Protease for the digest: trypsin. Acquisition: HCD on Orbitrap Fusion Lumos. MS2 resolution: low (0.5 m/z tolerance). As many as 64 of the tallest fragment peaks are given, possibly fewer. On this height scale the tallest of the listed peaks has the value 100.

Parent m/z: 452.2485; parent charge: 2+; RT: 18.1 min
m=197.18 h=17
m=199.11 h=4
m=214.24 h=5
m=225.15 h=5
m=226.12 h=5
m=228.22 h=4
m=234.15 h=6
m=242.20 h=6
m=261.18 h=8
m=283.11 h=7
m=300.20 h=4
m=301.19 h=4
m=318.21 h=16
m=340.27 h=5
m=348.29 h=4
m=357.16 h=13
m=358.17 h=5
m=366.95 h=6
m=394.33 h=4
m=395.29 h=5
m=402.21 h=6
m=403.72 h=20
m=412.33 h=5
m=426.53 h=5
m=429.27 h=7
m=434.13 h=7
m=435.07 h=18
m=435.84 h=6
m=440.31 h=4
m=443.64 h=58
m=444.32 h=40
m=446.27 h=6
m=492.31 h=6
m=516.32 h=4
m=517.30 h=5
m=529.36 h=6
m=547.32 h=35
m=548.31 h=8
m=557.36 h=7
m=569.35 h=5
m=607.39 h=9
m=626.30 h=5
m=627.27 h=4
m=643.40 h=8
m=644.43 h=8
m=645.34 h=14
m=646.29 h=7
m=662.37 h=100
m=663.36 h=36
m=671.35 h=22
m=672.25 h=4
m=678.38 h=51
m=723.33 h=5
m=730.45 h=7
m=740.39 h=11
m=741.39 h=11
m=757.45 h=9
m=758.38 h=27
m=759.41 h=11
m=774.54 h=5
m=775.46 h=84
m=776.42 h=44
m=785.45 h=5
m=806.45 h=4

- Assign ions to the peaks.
  - y2+, 261.18
- y3+, 318.21
- y4+, 446.27
- y5+, 547.32
- y6+, 662.37
- y7+, 775.46
- b2+, 242.20
- b3+, 357.16
- b6+, 643.40
- b7+, 757.45
- y3-H2O+, 300.20
- y4-NH3+, 429.27
- y5-H2O+, 529.36
- y6-H2O+, 644.43
- y6-NH3+, 645.34
- y7-NH3+, 758.38
- b2-NH3+, 225.15
- b3-NH3+, 340.27
- b4-H2O+, 440.31
- b5-NH3+, 569.35
- b6-NH3+, 626.30
- b7-NH3+, 740.39
- a2+, 214.24
- precursor-H2O++, 443.64
- b3+ M+1, 358.17
- y5+ M+1, 548.31
- y6-NH3+ M+1, 646.29
- y6+ M+1, 663.36
- y7-NH3+ M+1, 759.41
- y7+ M+1, 776.42

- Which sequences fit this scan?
  KIDTQGNK (prob. 99%)

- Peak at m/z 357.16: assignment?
  Assignment for m/z 357.16: b3+, i.e. the first 3 residues (KID), charge 1+.

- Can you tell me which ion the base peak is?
  m/z 662.37 represents y6+, namely the last 6 residues (DTQGNK), charge 1+.